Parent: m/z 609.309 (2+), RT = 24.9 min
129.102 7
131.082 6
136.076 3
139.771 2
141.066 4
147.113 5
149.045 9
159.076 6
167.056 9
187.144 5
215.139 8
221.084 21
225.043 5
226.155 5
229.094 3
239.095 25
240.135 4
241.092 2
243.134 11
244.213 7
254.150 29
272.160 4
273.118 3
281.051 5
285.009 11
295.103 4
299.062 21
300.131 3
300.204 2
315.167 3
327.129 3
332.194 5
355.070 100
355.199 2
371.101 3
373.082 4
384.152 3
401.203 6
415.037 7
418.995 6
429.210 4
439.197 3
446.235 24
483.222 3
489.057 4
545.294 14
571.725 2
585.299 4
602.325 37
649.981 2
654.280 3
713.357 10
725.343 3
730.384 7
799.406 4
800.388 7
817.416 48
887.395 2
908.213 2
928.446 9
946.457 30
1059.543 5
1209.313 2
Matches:
1. GTIESQGVNNAK (secure, 99%)
PTMs: none
Calculated mass: 1216.6048 Da
Matched intensity: 49%
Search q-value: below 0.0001
Organism: Entamoeba histolytica
Order taken from the database: G1-T2, G7-V8, N10-A11
Peak assignments: y1 at 147.113, y3 at 332.194, y4 at 446.235, y6 at 602.325, y7 at 730.384, y8 at 817.416, y9 at 946.457, y10 at 1059.543, b2 at 159.076, b3 at 272.160, b4 at 401.203, y1-H2O at 129.102, y3-NH3 at 315.167, y4-NH3 at 429.210, y6-NH3 at 585.299, y7-NH3 at 713.357, y8-H2O at 799.406, y8-NH3 at 800.388, y9-H2O at 928.446, b2-H2O at 141.066, b3-H2O at 254.150, a2 at 131.082, TI-CO internal at 187.144, TI internal at 215.139, NN internal at 229.094, IE internal at 243.134, SQG internal at 273.118, NNA internal at 300.131

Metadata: The sample was taken from Entamoeba histolytica HM-1:IMSS. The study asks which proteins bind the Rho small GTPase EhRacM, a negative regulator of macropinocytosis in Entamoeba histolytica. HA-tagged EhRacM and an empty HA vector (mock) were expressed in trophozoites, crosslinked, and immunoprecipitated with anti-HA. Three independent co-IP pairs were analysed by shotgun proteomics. The sample: strain: HM-1:IMSS; material: trophozoites; genotype: HA-EhRacM overexpression; treatment: DSP crosslinking; medium: BIS medium; extract: anti-HA co-immunoprecipitation eluate. The peptides come from proteins digested with trypsin. Analysis was carried out on Orbitrap Fusion Lumos.